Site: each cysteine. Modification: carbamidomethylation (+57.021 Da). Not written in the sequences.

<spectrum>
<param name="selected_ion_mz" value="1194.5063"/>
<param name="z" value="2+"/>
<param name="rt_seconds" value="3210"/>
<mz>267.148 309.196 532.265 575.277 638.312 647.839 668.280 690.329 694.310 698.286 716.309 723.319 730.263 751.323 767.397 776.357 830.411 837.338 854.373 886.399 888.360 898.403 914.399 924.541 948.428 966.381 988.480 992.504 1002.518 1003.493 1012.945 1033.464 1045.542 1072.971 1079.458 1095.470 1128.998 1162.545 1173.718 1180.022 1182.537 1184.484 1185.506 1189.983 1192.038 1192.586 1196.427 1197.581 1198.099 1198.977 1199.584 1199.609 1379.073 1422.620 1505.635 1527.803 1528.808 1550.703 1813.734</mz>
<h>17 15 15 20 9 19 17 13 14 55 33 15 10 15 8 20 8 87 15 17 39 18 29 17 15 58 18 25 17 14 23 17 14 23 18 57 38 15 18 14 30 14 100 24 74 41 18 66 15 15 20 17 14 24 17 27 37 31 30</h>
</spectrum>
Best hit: unknown
Neutral mass: 2386.998 Da

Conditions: Source species: Arabidopsis thaliana. Recorded for this sample: extract: IgG bead affinity purification, in-gel tryptic digest. The peptides come from proteins digested with trypsin. Recorded on maXis.